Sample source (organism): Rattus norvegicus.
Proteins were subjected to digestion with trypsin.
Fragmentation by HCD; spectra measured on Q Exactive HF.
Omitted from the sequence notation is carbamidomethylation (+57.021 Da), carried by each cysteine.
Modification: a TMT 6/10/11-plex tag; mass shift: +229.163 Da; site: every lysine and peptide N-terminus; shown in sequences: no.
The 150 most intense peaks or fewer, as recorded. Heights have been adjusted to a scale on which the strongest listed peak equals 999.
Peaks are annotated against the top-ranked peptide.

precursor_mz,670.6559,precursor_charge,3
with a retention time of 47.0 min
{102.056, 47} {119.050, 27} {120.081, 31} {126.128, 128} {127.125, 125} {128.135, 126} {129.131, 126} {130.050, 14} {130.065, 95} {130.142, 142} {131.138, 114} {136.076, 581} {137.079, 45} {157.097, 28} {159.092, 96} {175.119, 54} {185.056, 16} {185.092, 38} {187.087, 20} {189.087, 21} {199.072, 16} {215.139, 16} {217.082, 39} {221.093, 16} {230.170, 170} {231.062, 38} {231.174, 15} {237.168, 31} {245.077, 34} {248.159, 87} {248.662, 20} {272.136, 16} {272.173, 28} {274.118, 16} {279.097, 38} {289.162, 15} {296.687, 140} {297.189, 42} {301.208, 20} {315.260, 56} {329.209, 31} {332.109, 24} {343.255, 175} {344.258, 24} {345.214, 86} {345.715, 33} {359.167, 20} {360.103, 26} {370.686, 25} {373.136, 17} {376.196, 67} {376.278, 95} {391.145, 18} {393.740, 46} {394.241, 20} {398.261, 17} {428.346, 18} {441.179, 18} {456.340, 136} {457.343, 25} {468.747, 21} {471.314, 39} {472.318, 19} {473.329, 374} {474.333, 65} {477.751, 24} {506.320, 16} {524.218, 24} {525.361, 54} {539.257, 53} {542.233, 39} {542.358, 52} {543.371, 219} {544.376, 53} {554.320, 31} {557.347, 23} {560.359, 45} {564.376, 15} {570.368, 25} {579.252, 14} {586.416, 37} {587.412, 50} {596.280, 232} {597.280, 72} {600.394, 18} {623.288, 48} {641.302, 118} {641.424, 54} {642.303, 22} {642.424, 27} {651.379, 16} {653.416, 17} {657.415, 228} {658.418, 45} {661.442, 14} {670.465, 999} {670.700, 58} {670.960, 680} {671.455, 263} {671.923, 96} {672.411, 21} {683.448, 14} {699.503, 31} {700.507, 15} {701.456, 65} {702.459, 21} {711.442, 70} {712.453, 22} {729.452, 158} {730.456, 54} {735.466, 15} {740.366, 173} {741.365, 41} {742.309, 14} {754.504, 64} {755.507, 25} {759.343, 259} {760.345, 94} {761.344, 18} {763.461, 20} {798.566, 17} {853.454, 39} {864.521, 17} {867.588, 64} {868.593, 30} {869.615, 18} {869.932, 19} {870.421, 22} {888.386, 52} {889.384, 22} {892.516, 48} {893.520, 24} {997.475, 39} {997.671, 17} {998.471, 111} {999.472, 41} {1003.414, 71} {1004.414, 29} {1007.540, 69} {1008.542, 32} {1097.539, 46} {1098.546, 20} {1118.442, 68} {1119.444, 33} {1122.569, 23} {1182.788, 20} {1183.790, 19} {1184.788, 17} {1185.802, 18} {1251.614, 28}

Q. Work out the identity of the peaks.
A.
m/z 175.119: y1
m/z 289.162: y2
m/z 376.196: y3
m/z 539.257: y4
m/z 596.280: y5
m/z 759.343: y6
m/z 888.386: y7
m/z 1003.414: y8
m/z 1118.442: y9
m/z 343.255: b1
m/z 456.340: b2
m/z 543.371: b3
m/z 729.452: b4
m/z 892.516: b5
m/z 1007.540: b6
m/z 1122.569: b7
m/z 1251.614: b8
m/z 272.136: y2-NH3
m/z 359.167: y3-NH3
m/z 579.252: y5-NH3
m/z 525.361: b3-H2O
m/z 711.442: b4-H2O
m/z 315.260: a1
m/z 428.346: a2
m/z 701.456: a4
m/z 864.521: a5
m/z 217.082: int(N[Deamidated]E-CO)
m/z 221.093: int(YG)
m/z 231.062: int(DN[Deamidated])
m/z 245.077: int(N[Deamidated]E)
m/z 274.118: int(SW)
m/z 279.097: int(YD)
m/z 360.103: int(DN[Deamidated]E)
m/z 102.056: imm. E
m/z 136.076: imm. Y
m/z 159.092: imm. W
m/z 230.170: tag ion
m/z 126.128: reporter ion
m/z 127.125: reporter ion
m/z 128.135: reporter ion
m/z 129.131: reporter ion
m/z 130.142: reporter ion
m/z 131.138: reporter ion
m/z 137.079: imm. Y M+1
m/z 231.174: tag ion M+1
m/z 344.258: b1 M+1
m/z 457.343: b2 M+1
m/z 544.376: b3 M+1
m/z 597.280: y5 M+1
m/z 702.459: a4 M+1
m/z 730.456: b4 M+1
m/z 760.345: y6 M+1
m/z 761.344: y6 M+2
m/z 889.384: y7 M+1
m/z 893.520: b5 M+1
m/z 1004.414: y8 M+1
m/z 1008.542: b6 M+1
m/z 1119.444: y9 M+1

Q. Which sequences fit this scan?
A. LISWYDN[Deamidated]EYGYSNR
Conf.: confident, 99%
Alternatives: none found